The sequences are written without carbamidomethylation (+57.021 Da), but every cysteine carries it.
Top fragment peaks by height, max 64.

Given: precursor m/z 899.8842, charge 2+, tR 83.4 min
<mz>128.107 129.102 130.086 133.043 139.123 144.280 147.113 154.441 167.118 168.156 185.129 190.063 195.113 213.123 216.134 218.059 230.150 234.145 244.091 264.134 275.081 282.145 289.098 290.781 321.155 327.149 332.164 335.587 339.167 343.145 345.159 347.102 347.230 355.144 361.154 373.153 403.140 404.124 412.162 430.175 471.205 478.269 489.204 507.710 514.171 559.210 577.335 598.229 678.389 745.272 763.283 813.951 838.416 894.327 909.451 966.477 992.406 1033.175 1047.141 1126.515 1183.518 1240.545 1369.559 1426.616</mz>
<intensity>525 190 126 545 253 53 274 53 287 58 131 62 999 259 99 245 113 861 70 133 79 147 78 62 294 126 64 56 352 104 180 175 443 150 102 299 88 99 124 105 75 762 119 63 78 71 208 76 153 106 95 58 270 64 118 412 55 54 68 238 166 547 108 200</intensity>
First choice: (ac)-LGCGEGGCGACTVMLSK, 0.99
Mods: acetylation on the N-terminus | Calculated mass: 1797.7518 Da | Protein: Xanthine dehydrogenase/oxidase (XDH, P47989) | Stretches of unproven order: L1-G2
Peak annotations: [(128.11, "a1"), (129.10, "y1-H2O"), (130.09, "y1-NH3"), (133.04, "imm. C(cam)"), (147.11, "y1"), (185.13, "a2"), (190.06, "internal GC-CO"), (195.11, "b2-H2O"), (213.12, "b2"), (216.13, "y2-H2O"), (218.06, "internal GC"), (234.15, "y2"), (244.09, "internal GEG"), (275.08, "internal GCG"), (289.10, "internal CGA"), (332.16, "internal TVM"), (343.15, "internal CTV-H2O"), (345.16, "a3"), (347.10, "internal CGE"), (347.23, "y3"), (355.14, "b3-H2O"), (361.15, "internal CTV"), (373.15, "b3"), (404.12, "internal GCGE"), (412.16, "b4-H2O"), (430.18, "b4"), (478.27, "y4"), (559.21, "b5"), (577.34, "y5"), (598.23, "b6-H2O"), (678.39, "y6"), (838.42, "y7"), (909.45, "y8"), (966.48, "y9"), (1126.52, "y10"), (1183.52, "y11"), (1240.55, "y12"), (1426.62, "y14")]

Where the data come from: Sample source (organism): Homo sapiens. Enzyme used for proteolysis: trypsin. Fragmentation method: HCD.